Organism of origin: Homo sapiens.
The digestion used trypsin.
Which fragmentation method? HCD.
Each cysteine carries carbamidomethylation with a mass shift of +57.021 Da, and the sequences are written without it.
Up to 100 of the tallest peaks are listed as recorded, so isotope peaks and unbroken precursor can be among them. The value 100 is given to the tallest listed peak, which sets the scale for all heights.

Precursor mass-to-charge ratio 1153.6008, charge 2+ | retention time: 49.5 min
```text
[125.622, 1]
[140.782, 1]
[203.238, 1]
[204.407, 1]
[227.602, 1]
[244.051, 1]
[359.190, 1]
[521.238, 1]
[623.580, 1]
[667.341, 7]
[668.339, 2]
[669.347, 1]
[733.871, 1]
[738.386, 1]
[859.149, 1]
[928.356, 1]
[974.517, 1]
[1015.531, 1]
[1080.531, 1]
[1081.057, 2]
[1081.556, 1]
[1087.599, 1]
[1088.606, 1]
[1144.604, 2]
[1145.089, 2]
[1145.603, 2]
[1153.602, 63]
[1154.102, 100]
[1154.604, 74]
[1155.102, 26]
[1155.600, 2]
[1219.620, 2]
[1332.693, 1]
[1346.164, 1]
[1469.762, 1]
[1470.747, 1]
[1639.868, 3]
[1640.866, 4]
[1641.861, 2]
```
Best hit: LYFAQTLHIGSSHLAPPNPDK (0.90)
Mods: none
Chemical formula: C106H160N28O30
Error: +0.7 ppm
Explained intensity: 96%
Protein: Calcipressin-1 (RCAN1, P53805)
Location: 138-158
Order not fixed by the main ion series: L1-Y2, F3-L7, S11-L14, P16-N18, P19-D20
Fragment annotation: 1154.102 precursor++ iso1; 1154.604 precursor++ iso2; 1153.602 precursor++; 1155.102 precursor++ iso3; 667.341 y6; 1640.866 b15 iso1; 1639.868 b15; 668.339 y6 iso1; 1641.861 b15 iso2; 1145.089 precursor-NH3++; 1219.620 y12; 1144.604 b10; 974.517 b8; 1332.693 y13; 1087.599 b9; 1469.762 y14; 1080.531 b20++; 1015.531 y19++; 738.386 y7; 669.347 y6 iso2; 521.238 internal PPNPD; 359.190 y3